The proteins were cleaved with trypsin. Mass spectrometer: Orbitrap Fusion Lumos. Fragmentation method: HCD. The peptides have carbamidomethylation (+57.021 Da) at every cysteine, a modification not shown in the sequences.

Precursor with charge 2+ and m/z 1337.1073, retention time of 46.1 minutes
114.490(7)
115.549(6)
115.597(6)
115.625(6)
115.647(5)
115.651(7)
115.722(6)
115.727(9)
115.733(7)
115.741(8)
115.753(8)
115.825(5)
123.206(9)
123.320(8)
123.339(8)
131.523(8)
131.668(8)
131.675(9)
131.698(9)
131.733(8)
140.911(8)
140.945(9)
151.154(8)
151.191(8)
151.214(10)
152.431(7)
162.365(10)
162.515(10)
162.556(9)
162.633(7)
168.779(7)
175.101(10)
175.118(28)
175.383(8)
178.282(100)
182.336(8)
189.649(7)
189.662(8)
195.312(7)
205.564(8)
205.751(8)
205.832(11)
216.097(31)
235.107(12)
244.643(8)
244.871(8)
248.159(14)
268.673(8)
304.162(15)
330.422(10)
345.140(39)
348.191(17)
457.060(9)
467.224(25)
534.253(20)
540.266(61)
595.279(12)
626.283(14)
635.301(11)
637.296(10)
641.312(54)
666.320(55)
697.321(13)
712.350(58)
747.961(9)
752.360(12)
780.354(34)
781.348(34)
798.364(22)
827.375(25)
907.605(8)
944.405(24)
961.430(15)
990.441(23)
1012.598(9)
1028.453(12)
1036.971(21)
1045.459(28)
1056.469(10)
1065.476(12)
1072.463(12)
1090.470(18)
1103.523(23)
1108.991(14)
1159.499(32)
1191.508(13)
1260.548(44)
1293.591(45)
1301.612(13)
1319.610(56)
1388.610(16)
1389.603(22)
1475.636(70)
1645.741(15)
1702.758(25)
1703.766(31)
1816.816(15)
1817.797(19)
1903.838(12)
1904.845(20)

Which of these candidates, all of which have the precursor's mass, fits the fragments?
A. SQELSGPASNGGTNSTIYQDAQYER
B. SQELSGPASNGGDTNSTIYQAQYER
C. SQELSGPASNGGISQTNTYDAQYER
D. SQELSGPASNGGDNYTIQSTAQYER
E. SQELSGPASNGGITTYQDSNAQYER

SQELSGPASNGGISQTNTYDAQYER (C). The counts of b and y ions that match are 15 for A, 13 for B, 20 for C, 13 for D and 15 for E.

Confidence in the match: confident, 99%
Peak labels: 175.118 y1; 216.097 b2; 304.162 y2; 345.140 b3; 467.224 y3; 595.279 y4; 666.320 y5; 752.360 b8-H2O; 781.348 y6; 944.405 y7; 1028.453 b11; 1045.459 y8; 1056.469 y20-NH3++; 1159.499 y9; 1260.548 y10; 1293.591 y24++; 1388.610 y11; 1389.603 y11 iso1; 1475.636 y12; 1645.741 y14; 1702.758 y15; 1703.766 y15 iso1; 1816.816 y16; 1903.838 y17; 1904.845 y17 iso1